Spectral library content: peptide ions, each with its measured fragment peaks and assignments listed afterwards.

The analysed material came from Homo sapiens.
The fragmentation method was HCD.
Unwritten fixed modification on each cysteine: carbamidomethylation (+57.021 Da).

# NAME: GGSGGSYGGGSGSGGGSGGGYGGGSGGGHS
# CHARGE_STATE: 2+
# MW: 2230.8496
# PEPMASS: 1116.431
Peak	ProductMz	Rel. Int.	assignment
1	110.072	26	imm(H)
2	136.075	28	imm(Y)
3	202.082	19	b3
4	241.093	20	b4-H2O
5	243.108	45	y2
6	300.129	21	y3
7	316.126	18	b5
8	357.148	23	y4
9	367.135	19
10	385.146	43	b6-H2O
11	396.163	19	y5-H2O
12	414.173	47	y5
13	434.166	18
14	501.204	28	y6
15	520.215	19
16	521.203	22
17	530.197	33
18	539.230	19
19	548.207	25	b7-H2O
20	558.226	32	y7
21	567.226	20
22	605.232	20	b8-H2O
23	615.245	50	y8
24	672.267	100	y9
25	719.271	18	b10-H2O
26	788.290	18
27	835.327	26	y10
28	845.450	31
29	892.344	33	y11
30	949.370	35	y12
31	988.378	22	y13-H2O
32	1006.392	49	y13
33	1093.425	24	y14
34	1151.449	18
35	1207.480	29	y16
36	1208.455	20	b17-H2O
37	1264.489	45	y17
38	1408.520	31	y19
39	1552.587	19	y21
40	1666.624	36	y23
Certainty: high, 99%